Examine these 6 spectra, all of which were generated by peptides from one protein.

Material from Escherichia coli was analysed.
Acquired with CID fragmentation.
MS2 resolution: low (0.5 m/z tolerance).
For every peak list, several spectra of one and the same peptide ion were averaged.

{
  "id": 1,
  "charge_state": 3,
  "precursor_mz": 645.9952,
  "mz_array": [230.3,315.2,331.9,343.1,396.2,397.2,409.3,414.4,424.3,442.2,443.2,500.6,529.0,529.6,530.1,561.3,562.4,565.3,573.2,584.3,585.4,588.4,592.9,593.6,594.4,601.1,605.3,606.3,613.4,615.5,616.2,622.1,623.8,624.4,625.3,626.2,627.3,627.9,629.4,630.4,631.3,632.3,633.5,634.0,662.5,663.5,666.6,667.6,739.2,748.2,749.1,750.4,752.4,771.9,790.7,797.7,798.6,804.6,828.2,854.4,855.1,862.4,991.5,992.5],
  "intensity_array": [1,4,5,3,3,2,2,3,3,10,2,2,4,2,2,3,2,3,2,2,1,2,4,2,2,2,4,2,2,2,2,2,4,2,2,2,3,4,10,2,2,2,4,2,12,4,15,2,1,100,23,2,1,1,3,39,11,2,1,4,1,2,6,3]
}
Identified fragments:
y5: 565.3
y6: 662.5
y11^2+: 592.9
y12^2+: 666.6
y13^2+: 748.2
y14^2+: 797.7
b4: 343.1
b5: 442.2
b6: 605.3
b5 M+1: 443.2
b6 M+1: 606.3
y6 M+1: 663.5
Candidate: GGDLVYFQGHISPGVYAR
Posterior probability: 0.99

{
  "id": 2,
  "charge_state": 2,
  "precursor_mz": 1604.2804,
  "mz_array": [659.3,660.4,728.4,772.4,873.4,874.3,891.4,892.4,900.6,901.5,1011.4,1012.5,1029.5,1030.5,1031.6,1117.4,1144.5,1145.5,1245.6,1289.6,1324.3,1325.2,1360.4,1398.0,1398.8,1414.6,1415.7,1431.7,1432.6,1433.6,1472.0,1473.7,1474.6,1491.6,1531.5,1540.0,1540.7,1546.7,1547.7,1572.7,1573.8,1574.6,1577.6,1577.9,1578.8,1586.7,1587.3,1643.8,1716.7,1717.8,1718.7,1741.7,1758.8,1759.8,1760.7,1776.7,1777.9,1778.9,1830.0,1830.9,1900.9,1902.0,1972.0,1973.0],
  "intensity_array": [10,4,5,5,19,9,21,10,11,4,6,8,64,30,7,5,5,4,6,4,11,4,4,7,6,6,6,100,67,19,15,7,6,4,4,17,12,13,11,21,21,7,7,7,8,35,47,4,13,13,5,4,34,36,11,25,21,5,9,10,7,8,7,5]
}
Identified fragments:
y5: 659.3
y6: 772.4
y7: 900.6
y8: 1029.5
y9: 1144.5
y10: 1245.6
y11: 1431.7
y12: 1546.7
y14: 1716.7
y15: 1830.0
y16: 1900.9
y17: 1972.0
y23^2+: 1324.3
y24^2+: 1398.0
y26^2+: 1540.0
b13: 1491.6
b16: 1776.7
y8-18: 1011.4
y8-17: 1012.5
y11-17: 1414.6
b6-18: 728.4
b7-18: 891.4
b9-18: 1117.4
b11-18: 1289.6
b12-18: 1360.4
b13-18: 1473.7
b14-18: 1572.7
b15-18: 1643.8
b16-18: 1758.8
y5 M+1: 660.4
y7 M+1: 901.5
y8 M+1: 1030.5
y9 M+1: 1145.5
y11 M+1: 1432.6
y12 M+1: 1547.7
y14 M+1: 1717.8
b16-18 M+1: 1759.8
y15 M+1: 1830.9
y16 M+1: 1902.0
y17 M+1: 1973.0
Candidate: EHFFGKYPETAALVADWTDEQIWALNR
Posterior probability: 0.99

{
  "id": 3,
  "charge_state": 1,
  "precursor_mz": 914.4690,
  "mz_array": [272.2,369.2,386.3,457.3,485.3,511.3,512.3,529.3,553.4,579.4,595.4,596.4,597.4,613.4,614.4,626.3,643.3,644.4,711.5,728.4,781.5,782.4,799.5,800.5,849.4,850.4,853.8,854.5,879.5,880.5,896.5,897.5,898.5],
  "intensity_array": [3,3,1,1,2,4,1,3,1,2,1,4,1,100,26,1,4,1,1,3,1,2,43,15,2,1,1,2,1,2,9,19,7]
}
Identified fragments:
y4: 485.3
y5: 613.4
y6: 728.4
y7: 799.5
b5: 529.3
b6: 643.3
b5-18: 511.3
parent-18: 896.5
parent-17: 897.5
y5 M+1: 614.4
b6 M+1: 644.4
y7 M+1: 800.5
Candidate: DADKVNPR
Posterior probability: 0.99

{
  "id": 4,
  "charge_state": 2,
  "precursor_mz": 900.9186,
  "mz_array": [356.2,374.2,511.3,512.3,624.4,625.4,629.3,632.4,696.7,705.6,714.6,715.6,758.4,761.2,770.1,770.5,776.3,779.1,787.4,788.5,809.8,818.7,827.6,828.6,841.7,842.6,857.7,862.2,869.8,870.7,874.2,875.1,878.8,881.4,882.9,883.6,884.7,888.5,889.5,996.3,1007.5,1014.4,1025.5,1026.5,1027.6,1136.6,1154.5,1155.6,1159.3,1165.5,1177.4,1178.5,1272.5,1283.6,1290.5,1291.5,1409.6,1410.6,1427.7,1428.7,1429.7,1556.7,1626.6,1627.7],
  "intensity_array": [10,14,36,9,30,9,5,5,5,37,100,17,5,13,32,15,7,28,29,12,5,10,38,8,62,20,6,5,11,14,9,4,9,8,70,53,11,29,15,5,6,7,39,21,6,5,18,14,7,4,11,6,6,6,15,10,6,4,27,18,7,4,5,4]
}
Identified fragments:
y4: 511.3
y5: 624.4
y6: 787.4
y7: 888.5
y8: 1025.5
y9: 1154.5
y10: 1283.6
y12: 1427.7
y13: 1556.7
y13^2+: 779.1
y14^2+: 827.6
b7: 776.3
b9: 1014.4
b10: 1177.4
b11: 1290.5
b14: 1626.6
y8-18: 1007.5
y9-18: 1136.6
y13-18^2+: 770.1
b6-18: 629.3
b7-18: 758.4
b9-18: 996.3
b11-18: 1272.5
b3-18 or y3-18: 356.2
b3 or y3: 374.2
y12-18^2+ or b12-18^2+: 705.6
y12^2+ or b12^2+: 714.6
y4 M+1: 512.3
y5 M+1: 625.4
y6 M+1: 788.5
y7 M+1: 889.5
y8 M+1: 1026.5
y9 M+1: 1155.6
b10 M+1: 1178.5
b11 M+1: 1291.5
y12 M+1: 1428.7
b14 M+1: 1627.7
Candidate: FPEGSEEHTYLHAQR
Posterior probability: 0.99

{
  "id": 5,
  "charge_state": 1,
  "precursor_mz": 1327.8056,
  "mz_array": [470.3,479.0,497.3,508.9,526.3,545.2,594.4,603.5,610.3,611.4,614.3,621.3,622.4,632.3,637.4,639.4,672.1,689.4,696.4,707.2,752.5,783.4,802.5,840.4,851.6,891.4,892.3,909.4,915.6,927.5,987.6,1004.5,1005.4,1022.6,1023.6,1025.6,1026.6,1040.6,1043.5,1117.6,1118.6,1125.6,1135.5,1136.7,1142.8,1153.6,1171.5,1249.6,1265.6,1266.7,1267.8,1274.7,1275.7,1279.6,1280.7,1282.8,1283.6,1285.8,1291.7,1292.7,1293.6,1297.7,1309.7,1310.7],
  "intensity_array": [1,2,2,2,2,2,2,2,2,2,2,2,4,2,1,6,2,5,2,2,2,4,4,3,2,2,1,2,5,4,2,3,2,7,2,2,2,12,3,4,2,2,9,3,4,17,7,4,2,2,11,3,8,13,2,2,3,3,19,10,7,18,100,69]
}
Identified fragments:
y7: 689.4
y8: 802.5
b11: 1040.6
b12: 1153.6
b11-18: 1022.6
parent-18: 1309.7
Candidate: GKVQLLGSGSILR
Posterior probability: 0.99

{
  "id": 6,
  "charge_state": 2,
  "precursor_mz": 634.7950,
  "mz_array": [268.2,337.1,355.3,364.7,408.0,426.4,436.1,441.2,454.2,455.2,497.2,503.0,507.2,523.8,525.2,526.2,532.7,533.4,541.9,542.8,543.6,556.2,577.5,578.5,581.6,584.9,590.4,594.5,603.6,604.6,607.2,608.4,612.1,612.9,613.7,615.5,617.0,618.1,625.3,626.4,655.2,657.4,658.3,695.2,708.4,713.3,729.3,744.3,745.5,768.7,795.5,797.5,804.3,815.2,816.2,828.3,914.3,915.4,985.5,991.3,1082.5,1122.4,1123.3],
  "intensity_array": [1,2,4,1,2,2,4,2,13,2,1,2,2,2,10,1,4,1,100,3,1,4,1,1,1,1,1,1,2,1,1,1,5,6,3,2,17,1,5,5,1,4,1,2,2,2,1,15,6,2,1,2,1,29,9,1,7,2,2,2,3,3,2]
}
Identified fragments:
y4: 556.2
y5: 657.4
y6: 744.3
y7: 815.2
y8: 914.3
y9: 985.5
y10: 1082.5
y10^2+: 541.9
b4: 355.3
b5: 454.2
b6: 525.2
b7: 612.1
b8: 713.3
b11: 1122.4
y10-18^2+: 532.7
b4-18: 337.1
b5-18: 436.1
b5 M+1: 455.2
b6 M+1: 526.2
y5 M+1: 658.3
y7 M+1: 816.2
y8 M+1: 915.4
b11 M+1: 1123.3
Candidate: DAPAVASTDYMK
Posterior probability: 0.99

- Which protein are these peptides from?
  Pyruvate dehydrogenase E1 component (aceE, P0AFG8).

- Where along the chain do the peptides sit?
  GGDLVYFQGHISPGVYAR (134-151), EHFFGKYPETAALVADWTDEQIWALNR (336-362), FPEGSEEHTYLHAQR (442-456), GKVQLLGSGSILR (725-737), DAPAVASTDYMK (795-806), DADKVNPR (878-885).

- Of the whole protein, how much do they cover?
  93 of 887 amino acid residues (10%).